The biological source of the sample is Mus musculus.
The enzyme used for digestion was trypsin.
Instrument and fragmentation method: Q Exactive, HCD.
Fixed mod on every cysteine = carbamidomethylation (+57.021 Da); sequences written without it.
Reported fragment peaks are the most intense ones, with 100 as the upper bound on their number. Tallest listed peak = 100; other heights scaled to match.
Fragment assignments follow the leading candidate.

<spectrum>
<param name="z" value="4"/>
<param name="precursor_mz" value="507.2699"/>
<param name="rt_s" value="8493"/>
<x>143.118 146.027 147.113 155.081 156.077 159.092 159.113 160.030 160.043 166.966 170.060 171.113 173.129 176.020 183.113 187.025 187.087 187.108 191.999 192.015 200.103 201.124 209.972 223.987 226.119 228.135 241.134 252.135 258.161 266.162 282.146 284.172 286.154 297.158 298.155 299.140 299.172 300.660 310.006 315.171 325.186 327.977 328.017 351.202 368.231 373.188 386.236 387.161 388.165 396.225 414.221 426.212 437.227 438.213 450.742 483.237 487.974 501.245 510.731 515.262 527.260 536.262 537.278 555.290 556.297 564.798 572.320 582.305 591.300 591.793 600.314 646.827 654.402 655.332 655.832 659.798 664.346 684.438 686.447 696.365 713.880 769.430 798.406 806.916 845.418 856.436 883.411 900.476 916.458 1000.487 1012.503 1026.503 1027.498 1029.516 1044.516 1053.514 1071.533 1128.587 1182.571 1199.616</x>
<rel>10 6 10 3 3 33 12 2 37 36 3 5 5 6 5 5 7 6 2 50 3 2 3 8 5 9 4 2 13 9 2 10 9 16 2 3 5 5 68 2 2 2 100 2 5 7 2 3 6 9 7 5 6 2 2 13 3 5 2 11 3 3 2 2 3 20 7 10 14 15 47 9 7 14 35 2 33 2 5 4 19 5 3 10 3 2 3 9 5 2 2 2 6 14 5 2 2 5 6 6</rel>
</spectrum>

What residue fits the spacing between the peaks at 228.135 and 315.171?
Gap of 87.036 observed, consistent with residue mass 87.032 for serine (S).

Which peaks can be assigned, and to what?
147.113 is y1 | 159.092 is imm. W | 228.135 is b3 | 266.162 is y2-H2O | 284.172 is y2 | 297.158 is b4-H2O | 299.172 is int VQA | 315.171 is b4 | 373.188 is int SVW | 396.225 is b5-H2O | 450.742 is y7++ | 515.262 is y8++ | 564.798 is y9++ | 572.320 is a6 | 582.305 is b6-H2O | 591.793 is y10-NH3++ | 600.314 is b6 | 654.402 is y5 | 655.332 is y11-H2O++ | 655.832 is y11-NH3++ | 664.346 is y11++ | 713.880 is y12++ | 769.430 is y6 | 798.406 is y13-NH3++ | 806.916 is y13++ | 900.476 is y7 | 1012.503 is y8-NH3 | 1029.516 is y8 | 1128.587 is y9 | 1199.616 is y10

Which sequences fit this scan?
AGVSVWVQAVEMDRTLHK
Confidence in the match: near certain, 99%

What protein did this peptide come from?
START domain-containing protein 10 (Stard10, Q9JMD3), residues 50 to 67.

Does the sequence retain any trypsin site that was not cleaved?
1 skipped, after R14.